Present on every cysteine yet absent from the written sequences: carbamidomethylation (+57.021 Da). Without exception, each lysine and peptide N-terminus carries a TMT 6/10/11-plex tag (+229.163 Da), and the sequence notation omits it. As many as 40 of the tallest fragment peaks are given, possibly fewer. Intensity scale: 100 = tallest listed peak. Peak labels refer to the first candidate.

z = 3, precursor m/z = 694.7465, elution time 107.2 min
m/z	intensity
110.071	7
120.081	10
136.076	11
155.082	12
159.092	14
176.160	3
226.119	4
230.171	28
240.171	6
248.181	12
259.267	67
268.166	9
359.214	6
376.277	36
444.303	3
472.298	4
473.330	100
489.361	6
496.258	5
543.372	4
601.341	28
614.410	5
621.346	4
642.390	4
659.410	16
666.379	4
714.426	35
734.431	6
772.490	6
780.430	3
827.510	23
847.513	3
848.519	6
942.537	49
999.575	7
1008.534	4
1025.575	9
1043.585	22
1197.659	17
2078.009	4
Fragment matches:
m/z 376.277: y(1)
m/z 473.330: y(2)
m/z 659.410: y(3)
m/z 772.490: y(4)
m/z 359.214: b(1)
m/z 472.298: b(2)
m/z 601.341: b(3)
m/z 714.426: b(4)
m/z 827.510: b(5)
m/z 942.537: b(6)
m/z 1043.585: b(7)
m/z 1197.659: b(9)
m/z 1025.575: b(7)-H2O
m/z 444.303: a(2)
m/z 155.082: internal-PG
m/z 268.166: internal-PGI
m/z 159.092: imm W
m/z 230.171: tag ion
Likeliest peptide: ELELLDTPGILWPK, almost certain
Modifications: only the fixed ones | Molecular formula: C93[13C]8H162N18[15N]2O26 | Calculated mass: 2081.2178 Da | Precursor error: -0.1 ppm | Backbone bonds with an ion: 12 of 13 | Protein: Ribosome biogenesis GTPase A (rbgA, O31743) | Protein positions: 166-179 | Taxon: Bacillus subtilis | Observed mass: 2081.218 Da | Order taken from the database: P8-G9

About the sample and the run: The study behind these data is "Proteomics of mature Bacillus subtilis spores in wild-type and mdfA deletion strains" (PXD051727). The origin of the sample is Bacillus subtilis PY79. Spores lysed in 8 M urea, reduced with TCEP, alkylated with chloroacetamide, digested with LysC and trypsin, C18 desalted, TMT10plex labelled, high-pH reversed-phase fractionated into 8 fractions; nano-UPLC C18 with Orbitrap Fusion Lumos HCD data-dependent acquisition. Sample details: strain: PY79; material: mature spores; extract: high pH reversed-phase peptide fraction; fraction: 5. The digestion used trypsin.